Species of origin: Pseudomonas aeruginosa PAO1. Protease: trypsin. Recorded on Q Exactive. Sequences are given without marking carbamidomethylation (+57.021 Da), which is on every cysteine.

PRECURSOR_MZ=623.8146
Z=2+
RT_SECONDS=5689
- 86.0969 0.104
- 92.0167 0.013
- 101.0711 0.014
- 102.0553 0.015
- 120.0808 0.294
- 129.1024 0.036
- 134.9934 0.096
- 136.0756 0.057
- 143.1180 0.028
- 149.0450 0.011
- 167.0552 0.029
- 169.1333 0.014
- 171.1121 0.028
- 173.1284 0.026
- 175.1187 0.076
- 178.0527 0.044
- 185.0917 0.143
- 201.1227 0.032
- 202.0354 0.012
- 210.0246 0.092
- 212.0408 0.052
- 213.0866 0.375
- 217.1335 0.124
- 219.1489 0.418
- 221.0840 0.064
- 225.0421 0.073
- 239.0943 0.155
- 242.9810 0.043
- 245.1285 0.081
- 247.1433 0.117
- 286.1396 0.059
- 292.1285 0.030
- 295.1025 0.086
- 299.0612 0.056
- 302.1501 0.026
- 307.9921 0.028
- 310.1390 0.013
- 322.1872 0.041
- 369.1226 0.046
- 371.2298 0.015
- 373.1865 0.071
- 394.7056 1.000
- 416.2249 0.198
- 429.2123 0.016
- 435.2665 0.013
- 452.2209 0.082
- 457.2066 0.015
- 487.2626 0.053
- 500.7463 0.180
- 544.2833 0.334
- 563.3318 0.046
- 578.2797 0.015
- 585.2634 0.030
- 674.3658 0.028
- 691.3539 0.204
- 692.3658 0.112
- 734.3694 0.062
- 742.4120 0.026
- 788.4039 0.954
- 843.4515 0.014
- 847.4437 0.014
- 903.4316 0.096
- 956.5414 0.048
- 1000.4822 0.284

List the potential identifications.
  FVPDPFGAPGSR (firm, 99%)

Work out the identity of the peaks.
120.0808 Imm-F; 175.1187 y1; 185.0917 PD-CO internal; 213.0866 PD internal; 217.1335 PF-CO internal; 219.1489 a2; 245.1285 PF internal; 247.1433 b2; 302.1501 PFG internal; 310.1390 PDP internal; 373.1865 PFGA internal; 394.7056 y8^2+; 416.2249 y4; 452.2209 y9^2+; 457.2066 PDPF internal; 487.2626 y5; 500.7463 y10^2+; 544.2833 y6; 585.2634 PDPFGA internal; 691.3539 y7; 788.4039 y8; 903.4316 y9; 1000.4822 y10

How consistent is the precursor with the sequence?
m/z calculated: 623.8144. Resulting error: +0.3 ppm.

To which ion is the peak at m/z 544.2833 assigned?
Identity of m/z 544.2833: y6 - the last 6 residues (GAPGSR), charge 1+.